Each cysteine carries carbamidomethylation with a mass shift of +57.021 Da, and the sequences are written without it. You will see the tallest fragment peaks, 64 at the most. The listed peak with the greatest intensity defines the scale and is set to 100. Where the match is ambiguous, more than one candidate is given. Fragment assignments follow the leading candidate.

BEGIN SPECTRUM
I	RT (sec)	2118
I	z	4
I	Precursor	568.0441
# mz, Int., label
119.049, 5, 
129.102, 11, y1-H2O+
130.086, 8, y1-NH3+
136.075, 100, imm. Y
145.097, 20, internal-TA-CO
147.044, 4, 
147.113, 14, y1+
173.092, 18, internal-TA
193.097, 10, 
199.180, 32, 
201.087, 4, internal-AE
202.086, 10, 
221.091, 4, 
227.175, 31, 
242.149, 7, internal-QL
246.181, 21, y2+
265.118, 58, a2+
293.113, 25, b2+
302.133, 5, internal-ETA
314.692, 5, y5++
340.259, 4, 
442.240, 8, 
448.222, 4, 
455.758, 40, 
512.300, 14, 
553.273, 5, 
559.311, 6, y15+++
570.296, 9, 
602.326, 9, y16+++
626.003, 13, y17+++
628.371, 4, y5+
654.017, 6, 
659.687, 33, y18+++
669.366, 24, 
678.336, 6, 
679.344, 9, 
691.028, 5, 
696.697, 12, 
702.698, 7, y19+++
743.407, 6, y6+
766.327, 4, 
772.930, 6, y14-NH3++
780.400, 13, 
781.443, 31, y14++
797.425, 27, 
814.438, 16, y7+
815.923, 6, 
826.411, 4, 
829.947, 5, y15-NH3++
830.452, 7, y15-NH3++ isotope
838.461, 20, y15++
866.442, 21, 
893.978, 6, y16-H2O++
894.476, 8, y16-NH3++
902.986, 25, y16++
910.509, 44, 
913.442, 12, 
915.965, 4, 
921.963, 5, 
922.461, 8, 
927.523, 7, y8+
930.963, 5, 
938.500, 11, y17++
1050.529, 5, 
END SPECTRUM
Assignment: YETAENPRPVGQLADRPEVK, 0.99
Modified residues: none
Formula: C98H157N29O33
Monoisotopic mass: 2268.1499 Da
Error: -1.1 ppm
Protein match: Reticulon-1 (RTN1, Q16799)
Protein's organism: Homo sapiens
Measured neutral mass: 2268.147 Da

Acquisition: Taxonomy: Homo sapiens. Fragmented by HCD.